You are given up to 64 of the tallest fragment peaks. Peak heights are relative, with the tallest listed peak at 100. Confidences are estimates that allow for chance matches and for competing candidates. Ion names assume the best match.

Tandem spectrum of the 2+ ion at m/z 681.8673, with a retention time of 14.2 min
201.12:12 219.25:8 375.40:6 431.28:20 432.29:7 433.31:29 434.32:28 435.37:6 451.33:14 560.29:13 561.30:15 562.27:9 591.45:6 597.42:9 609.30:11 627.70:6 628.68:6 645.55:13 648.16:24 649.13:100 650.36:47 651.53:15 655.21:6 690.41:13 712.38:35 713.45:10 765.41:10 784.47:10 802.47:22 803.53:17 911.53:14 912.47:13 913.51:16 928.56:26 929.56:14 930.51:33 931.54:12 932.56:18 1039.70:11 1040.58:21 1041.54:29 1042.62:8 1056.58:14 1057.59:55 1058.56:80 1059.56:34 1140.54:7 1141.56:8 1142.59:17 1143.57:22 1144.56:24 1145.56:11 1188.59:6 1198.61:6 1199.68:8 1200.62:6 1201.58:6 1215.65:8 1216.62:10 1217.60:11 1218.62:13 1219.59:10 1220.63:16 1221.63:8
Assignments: 431.28 is y3, 560.29 is y4, 802.47 is y6, 930.51 is y7, 433.31 is b1, 561.30 is b2, 690.41 is b3, 932.56 is b5, 1188.59 is b7, 784.47 is y6-H2O, 913.51 is y7-NH3, 432.29 is y3 iso1, 931.54 is y7 iso1
Candidates:
  [iTRAQ8plex]-QQELEQQR - 0.99
Elemental formula: C49[13C]7H95N18[15N]O20
Precursor error: -0.4 ppm
Intensity explained: 19%
Backbone bonds with an ion: 6 of 7
Precursor neutral mass: 1361.720 Da
Order not shown by the fragments: none

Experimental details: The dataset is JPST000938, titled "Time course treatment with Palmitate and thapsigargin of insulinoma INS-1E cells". The analysed material came from Rattus rattus. Recorded for this sample: material: INS-1E insulinoma cells; strain: INS-1E. Cleavage enzyme: trypsin. The mass spectrometer used was LTQ Orbitrap Velos, with CID as the fragmentation method. Fragment masses are of low resolution, good to about 0.5 m/z.